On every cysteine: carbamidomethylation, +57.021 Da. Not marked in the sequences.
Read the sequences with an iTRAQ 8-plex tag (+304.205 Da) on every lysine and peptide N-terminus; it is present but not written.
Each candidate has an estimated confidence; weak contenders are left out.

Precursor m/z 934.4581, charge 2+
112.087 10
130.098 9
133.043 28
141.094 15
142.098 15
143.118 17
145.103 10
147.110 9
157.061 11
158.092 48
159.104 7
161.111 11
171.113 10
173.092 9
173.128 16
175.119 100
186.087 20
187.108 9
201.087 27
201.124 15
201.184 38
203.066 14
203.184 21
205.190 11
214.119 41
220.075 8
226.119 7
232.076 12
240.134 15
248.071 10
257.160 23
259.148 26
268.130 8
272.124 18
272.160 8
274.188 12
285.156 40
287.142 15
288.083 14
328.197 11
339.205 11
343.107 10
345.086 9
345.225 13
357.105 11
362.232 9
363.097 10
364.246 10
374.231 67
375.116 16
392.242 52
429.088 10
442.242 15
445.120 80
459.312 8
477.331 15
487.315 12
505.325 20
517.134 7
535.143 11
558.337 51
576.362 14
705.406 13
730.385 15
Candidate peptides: {"SLAEACSDGDVNAVR": "99%"}
Mods: only the fixed ones
Formula: C68[13C]7H126N23[15N]O29S
Calculated monoisotopic mass: 1866.9048 Da
Explained intensity: 46%
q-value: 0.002
Stretches of unproven order: A5-D8, G9-D10, V11-N12
Peak labels:
175.12	y1 +R
274.19	y2 +V
345.23	y3 +A
558.34	y5 +VN
730.39	y7 +GD
392.24	b1 +S
505.33	b2 +L
576.36	b3 +A
705.41	b4 +E
158.09	y1-NH3
257.16	y2-NH3
328.20	y3-NH3
442.24	y4-NH3
487.32	b2-H2O
364.25	a1
477.33	a2
272.12	int. AEA
285.16	int. VNA
288.08	int. DGD
345.09	int. CSD-H2O
363.10	int. CSD
375.12	int. SDGD
112.09	imm. R-NH3
133.04	imm. C(cam)

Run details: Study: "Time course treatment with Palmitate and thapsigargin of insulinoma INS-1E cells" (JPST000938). The sample comes from Rattus rattus. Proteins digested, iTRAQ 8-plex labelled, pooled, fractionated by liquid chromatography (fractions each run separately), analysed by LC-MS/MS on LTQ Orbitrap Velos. Sample conditions: material: INS-1E insulinoma cells; strain: INS-1E. Proteins were subjected to digestion with trypsin. Instrument: LTQ Orbitrap Velos (fragmentation by HCD).